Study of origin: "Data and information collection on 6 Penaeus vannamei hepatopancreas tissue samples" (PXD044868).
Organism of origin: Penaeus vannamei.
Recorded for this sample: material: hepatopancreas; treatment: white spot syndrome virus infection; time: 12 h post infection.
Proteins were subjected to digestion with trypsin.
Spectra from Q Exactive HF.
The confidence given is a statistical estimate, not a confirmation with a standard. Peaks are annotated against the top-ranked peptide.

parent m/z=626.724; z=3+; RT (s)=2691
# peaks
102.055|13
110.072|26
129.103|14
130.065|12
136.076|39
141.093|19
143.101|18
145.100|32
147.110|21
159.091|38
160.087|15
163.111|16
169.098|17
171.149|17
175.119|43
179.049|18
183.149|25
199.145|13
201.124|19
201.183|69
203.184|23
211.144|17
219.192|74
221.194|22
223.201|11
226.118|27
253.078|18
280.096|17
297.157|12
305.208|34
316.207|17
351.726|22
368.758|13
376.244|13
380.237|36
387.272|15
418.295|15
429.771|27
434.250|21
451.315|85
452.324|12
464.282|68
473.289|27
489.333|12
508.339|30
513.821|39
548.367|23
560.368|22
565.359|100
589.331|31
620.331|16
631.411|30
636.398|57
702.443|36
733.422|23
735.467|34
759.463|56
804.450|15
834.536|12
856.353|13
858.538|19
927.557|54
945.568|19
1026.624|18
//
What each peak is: y3 (565.359), y1 (451.315), y4 (636.398), b6 (759.463), b8-H2O (927.557), b5 (702.443), y5 (735.467), b4 (631.411), y2 (508.339), b3 (560.368), b8 (945.568), b7 (858.538), b9-H2O (1026.624), b1 (376.244), y6 (834.536), b2 (489.333)
ID: [+304.2054]-ALAAAGVSVVVAGGK[+304.2054] [secure, 99%]
Mods: an iTRAQ 8-plex tag on the N-terminus and an iTRAQ 8-plex tag on K15 | Elemental formula: C70[13C]14H148N22[15N]2O23 | Calculated monoisotopic mass: 1877.1560 Da | Bonds covered: 14 of 14 | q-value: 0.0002 | Species: Penaeus vannamei | Stretches of unproven order: none